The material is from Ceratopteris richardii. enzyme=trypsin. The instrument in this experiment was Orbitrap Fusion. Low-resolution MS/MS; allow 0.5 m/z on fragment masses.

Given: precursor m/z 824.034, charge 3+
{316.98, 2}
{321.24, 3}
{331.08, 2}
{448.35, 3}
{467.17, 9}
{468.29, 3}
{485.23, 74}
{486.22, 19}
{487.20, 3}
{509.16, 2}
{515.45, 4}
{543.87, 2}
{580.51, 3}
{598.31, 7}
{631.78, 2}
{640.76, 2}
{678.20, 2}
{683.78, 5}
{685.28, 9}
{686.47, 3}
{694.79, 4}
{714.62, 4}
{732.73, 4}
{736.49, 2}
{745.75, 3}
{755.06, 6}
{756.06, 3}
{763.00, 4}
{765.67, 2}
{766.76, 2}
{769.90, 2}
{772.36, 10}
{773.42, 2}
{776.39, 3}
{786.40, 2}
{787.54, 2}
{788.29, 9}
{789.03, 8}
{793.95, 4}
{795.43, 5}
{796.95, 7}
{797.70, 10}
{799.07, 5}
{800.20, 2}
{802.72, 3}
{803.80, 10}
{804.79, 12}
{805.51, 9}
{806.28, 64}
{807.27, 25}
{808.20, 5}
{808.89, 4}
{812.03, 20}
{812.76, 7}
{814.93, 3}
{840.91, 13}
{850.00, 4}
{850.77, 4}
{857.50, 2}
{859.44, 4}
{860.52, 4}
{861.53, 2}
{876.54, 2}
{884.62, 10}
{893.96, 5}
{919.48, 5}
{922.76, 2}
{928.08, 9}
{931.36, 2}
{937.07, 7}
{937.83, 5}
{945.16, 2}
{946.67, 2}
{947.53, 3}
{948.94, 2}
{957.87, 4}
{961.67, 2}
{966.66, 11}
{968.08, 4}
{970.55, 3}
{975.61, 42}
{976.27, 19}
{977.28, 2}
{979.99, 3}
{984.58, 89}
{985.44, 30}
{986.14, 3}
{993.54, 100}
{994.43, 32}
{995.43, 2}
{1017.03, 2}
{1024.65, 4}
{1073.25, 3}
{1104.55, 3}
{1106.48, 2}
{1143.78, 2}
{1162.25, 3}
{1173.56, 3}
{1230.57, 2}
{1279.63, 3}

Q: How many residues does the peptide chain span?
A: Residue count: 25.

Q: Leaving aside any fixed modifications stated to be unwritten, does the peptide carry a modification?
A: No, none.

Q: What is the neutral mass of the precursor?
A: 2469.080 Da = 3 × (m/z − 1.00728).

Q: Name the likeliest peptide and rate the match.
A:
1) GETSSESHTESFSGTSSSSIPGPSK (0.99)

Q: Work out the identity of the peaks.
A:
ion	m/z
b20++	993.54
b20-H2O++	984.58
y5+	485.23
b16++	806.28
y5+ isotope	486.22
b17-H2O++	840.91
b18-H2O++	884.62
y8+	772.36
b16-H2O++ or b16-NH3++	797.70
y7+	685.28
b19-H2O++	928.08
y5-H2O+	467.17
y6+	598.31
b13++	683.78
y9+	859.44
y7+ isotope	686.47
y12+	1104.55
y8+ isotope	773.42

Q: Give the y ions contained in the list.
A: y5, y6, y7, y8, y9 and y12.

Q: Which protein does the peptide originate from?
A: Uncharacterized protein (KP509_23G011500, A0A8T2RZT5), residues 66 to 90.